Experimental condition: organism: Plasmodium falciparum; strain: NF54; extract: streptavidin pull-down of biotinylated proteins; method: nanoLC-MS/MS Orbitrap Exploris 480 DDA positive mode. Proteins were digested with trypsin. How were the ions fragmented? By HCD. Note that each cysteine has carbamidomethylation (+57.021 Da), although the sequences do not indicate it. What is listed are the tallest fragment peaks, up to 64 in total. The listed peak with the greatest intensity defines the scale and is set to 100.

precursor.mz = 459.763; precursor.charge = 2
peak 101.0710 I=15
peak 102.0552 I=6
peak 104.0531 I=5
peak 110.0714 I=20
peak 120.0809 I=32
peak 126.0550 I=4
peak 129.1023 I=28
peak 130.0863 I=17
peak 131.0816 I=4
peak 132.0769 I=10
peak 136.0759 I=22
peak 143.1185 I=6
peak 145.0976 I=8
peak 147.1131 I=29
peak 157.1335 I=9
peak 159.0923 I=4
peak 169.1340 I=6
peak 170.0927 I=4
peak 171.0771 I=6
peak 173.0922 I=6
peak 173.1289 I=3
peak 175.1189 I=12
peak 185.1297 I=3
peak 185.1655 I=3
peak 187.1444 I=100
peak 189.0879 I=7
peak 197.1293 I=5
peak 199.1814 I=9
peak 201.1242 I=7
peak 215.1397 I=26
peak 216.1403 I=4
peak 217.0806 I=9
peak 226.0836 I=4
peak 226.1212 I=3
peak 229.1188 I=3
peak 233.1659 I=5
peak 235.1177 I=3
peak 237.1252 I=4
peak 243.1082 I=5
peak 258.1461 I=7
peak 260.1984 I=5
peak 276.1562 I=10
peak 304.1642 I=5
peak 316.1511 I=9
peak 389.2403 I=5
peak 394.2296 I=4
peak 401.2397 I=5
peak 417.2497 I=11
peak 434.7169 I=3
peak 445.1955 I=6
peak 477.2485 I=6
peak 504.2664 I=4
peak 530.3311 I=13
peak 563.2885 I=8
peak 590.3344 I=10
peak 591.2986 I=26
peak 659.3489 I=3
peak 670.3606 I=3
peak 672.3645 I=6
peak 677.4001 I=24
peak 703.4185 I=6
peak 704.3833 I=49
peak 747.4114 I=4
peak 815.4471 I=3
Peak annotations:
102.06  imm(E)
129.10  y1-H2O
130.09  y1-NH3
147.11  y1
173.13  int. IS-CO
187.14  a2
197.13  b2-H2O
201.12  int. IS
215.14  b2
229.12  int. DI
258.15  y2-H2O
276.16  y2
316.15  int. ISD
389.24  y3
445.20  int. SDIE
504.27  y4
591.30  y5
704.38  y6
Peptide call: TLISDIEK (99%)
PTMs: none; Intensity explained: 49%; Bond coverage: 6 of 7; Precursor neutral mass: 917.511 Da